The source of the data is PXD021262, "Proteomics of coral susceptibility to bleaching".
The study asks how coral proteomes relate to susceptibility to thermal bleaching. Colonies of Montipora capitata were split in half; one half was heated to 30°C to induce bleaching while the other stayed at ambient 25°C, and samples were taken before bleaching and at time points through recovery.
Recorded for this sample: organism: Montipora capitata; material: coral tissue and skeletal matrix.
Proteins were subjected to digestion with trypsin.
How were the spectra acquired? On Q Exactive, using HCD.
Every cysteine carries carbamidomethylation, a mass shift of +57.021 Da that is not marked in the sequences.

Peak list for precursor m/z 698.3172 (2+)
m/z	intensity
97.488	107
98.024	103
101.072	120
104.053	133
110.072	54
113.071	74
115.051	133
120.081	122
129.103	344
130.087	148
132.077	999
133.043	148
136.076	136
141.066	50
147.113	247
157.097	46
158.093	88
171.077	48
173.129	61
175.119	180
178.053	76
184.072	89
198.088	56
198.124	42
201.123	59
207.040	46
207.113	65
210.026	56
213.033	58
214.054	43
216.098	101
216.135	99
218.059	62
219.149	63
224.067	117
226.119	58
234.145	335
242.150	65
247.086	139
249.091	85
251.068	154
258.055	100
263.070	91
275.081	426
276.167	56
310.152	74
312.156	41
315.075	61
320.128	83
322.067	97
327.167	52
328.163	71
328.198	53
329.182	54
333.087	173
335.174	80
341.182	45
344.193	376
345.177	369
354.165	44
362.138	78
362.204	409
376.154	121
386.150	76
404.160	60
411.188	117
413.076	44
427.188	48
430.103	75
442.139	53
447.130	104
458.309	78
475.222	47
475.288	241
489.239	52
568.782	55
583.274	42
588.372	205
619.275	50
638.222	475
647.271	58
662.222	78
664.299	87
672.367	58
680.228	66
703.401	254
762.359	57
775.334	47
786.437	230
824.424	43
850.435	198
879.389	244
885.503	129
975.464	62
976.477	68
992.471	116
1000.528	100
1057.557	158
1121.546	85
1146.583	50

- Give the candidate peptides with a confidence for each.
  NCGDVM[Oxidation]DLIQSK [high]

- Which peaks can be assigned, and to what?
  b2: 275.08
y3: 362.20
y3-H2O: 344.19
y3-NH3: 345.18
y1-H2O: 129.10
y2: 234.15
y6: 703.40
y1: 147.11
y4: 475.29
y7-CH4SO: 786.44
y5: 588.37
y7: 850.44
int. CGD: 333.09
y10-CH4SO: 1057.56
y1-NH3: 130.09
imm C(cam): 133.04
a2: 247.09
imm M: 104.05
y8-CH4SO: 885.50
int. M[Oxidation]DL: 376.15
imm Q: 101.07
b4: 447.13
y9-CH4SO: 1000.53
b2-NH3: 258.06
y2-H2O: 216.14
y10: 1121.55
int. DVM[Oxidation]: 362.14
b4-NH3: 430.10
b3-NH3: 315.08
int. IQS: 329.18
int. M[Oxidation]DLI: 489.24
int. VM[Oxidation]DL: 475.22

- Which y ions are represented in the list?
  y1, y2, y3, y4, y5, y6, y7 and y10.

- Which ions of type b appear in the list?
  b2 and b4.

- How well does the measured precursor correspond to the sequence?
  m/z (calc) = 698.3158; error = +2.0 ppm.

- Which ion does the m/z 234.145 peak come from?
  The signal at m/z 234.145 corresponds to y2, namely the last 2 residues (SK), charge 1+.